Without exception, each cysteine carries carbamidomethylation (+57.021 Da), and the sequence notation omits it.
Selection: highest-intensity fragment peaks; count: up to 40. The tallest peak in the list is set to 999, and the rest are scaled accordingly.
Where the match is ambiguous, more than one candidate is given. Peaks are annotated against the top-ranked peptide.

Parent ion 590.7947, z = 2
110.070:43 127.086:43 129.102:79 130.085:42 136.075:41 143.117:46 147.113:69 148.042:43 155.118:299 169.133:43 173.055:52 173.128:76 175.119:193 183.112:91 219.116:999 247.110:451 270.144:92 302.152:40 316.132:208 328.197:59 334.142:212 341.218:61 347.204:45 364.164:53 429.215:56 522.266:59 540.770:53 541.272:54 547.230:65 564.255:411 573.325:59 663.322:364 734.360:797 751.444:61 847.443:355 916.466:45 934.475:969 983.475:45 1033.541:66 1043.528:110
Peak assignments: 175.119 [y1], 347.204 [y3], 564.255 [y5], 663.322 [y6], 734.360 [y7], 847.443 [y8], 934.475 [y9], 1033.541 [y10], 247.110 [b2], 334.142 [b3], 547.230 [y5-NH3], 916.466 [y9-H2O], 183.112 [b2-CH4SO], 270.144 [b3-CH4SO], 316.132 [b3-H2O], 429.215 [b4-H2O], 219.116 [a2], 341.218 [int IAVG]
Leading candidate: M[Oxidation]VSIAVGCATR, probability 99%
Molecular formula: C47H85N15O16S2
Calculated monoisotopic mass: 1179.5740 Da
Explained intensity: 79%
Cleavages seen: 8 of 10
From protein: Transketolase (TKT, P29401)
Protein positions: 369-379
Order taken from the database: G7-C8, A9-T10

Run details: The origin of the sample is Homo sapiens. Experimental condition: clinical group: histologically normal; time: adult; material: B cells; extract: basic reversed-phase peptide fractionation; method: basic reversed-phase fractionation, LTQ Orbitrap Elite; fraction: 17. Fragmentation was done with HCD.